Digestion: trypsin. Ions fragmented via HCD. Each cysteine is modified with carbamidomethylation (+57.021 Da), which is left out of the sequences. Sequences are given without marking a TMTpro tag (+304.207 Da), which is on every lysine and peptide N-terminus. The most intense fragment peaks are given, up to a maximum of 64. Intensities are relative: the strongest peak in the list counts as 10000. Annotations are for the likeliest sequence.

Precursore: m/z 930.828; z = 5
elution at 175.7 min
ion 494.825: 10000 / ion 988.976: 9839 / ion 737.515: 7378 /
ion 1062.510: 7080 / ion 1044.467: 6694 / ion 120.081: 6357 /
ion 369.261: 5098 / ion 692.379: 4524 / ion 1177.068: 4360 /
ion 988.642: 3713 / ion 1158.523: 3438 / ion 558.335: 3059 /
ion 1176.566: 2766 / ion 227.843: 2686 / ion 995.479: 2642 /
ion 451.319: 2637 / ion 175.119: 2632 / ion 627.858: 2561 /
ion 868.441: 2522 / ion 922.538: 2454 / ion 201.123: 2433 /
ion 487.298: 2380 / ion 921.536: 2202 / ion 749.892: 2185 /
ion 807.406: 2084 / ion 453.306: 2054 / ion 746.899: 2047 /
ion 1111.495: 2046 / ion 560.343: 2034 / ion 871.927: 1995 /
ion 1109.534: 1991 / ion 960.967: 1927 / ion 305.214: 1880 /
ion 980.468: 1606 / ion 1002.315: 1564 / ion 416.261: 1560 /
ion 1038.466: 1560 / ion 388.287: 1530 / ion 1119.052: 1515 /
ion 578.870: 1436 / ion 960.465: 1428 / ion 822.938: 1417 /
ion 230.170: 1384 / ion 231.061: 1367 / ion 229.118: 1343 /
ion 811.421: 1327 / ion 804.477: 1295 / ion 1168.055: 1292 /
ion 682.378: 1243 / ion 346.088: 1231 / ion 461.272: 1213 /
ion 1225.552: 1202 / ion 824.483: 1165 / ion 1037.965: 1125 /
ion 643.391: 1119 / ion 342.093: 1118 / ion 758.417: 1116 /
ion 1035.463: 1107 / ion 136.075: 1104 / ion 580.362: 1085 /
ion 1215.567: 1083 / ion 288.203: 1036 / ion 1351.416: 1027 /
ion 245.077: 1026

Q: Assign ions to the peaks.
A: 120.081: Imm-F; 175.119: y1; 201.123: int(DI-28); 229.118: int(DI); 231.061: int(DD); 245.077: int(ED); 288.203: y2; 305.214: whole tag; 346.088: int(DDD); 369.261: b1^2; 416.261: y3; 453.306: b3^2; 487.298: y4; 494.825: b4-98^2; 558.335: y5; 560.343: y7^2; 578.870: b6-98^2; 627.858: b6^2; 643.391: b7-98^2; 682.378: y9^2; 692.379: b7^2; 737.515: b1; 746.899: y10^2; 749.892: b8^2; 758.417: b9-98^2; 807.406: b9^2; 811.421: y11^2; 822.938: b10-98^2; 868.441: y12^2; 871.927: b10^2; 960.465: y14-98^2; 960.967: y14-98^2 isotope; 988.642: b4-98; 988.976: y15-98^2; 995.479: b13-98^2; 1035.463: b13-18^2; 1037.965: y15^2; 1038.466: y15^2 isotope; 1044.467: b13^2; 1062.510: y16-98^2; 1109.534: b15-98^2; 1111.495: y16^2; 1119.052: y17-98^2; 1158.523: b15^2; 1176.566: y18-98^2; 1177.068: y18-98^2 isotope; 1225.552: y18^2

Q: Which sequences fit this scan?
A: KPAT(ph)PAEDDEDDDIDLFGS(ph)DNEEEDKEAAQLR (secure)

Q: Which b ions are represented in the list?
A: b1, b3, b6, b7, b8, b9, b10, b13 and b15.

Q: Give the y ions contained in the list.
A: y1, y2, y3, y4, y5, y7, y9, y10, y11, y12, y15, y16 and y18.

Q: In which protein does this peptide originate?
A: Elongation factor 1-delta (EEF1D, P29692), residues 144 to 175.

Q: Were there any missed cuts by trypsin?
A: Total missed: 1 (after K26).